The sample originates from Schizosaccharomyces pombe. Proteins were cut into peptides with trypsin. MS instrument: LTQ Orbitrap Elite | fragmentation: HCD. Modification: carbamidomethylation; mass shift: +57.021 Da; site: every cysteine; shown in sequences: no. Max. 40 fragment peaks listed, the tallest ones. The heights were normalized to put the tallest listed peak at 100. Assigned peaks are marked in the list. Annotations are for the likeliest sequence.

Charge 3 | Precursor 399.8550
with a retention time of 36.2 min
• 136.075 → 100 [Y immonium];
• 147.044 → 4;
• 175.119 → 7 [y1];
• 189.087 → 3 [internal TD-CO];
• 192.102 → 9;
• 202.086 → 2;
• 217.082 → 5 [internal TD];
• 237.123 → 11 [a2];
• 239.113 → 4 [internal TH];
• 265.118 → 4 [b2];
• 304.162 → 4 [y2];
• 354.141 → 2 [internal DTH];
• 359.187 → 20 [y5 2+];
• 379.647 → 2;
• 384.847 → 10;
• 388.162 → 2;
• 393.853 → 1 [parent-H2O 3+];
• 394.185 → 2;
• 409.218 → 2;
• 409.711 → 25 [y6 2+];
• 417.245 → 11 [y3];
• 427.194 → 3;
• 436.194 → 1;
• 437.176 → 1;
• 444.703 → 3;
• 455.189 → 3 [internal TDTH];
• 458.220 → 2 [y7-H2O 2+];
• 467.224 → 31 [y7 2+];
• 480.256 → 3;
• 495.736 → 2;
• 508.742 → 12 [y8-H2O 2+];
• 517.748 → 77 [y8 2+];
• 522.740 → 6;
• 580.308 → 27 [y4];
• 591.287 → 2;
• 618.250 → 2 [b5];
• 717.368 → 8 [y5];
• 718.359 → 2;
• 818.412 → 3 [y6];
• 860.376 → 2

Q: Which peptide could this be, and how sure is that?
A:
#1 YTDTHYLER - 0.99

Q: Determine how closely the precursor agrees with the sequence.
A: Error in ppm: -2.5 (calculated m/z 399.8560).

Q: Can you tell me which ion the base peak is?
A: What appears at m/z 136.075 is Y immonium, namely the immonium ion of tyrosine.

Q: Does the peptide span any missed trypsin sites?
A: No missed cleavages.

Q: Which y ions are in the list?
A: y1, y2, y3, y4, y5, y6, y7 and y8.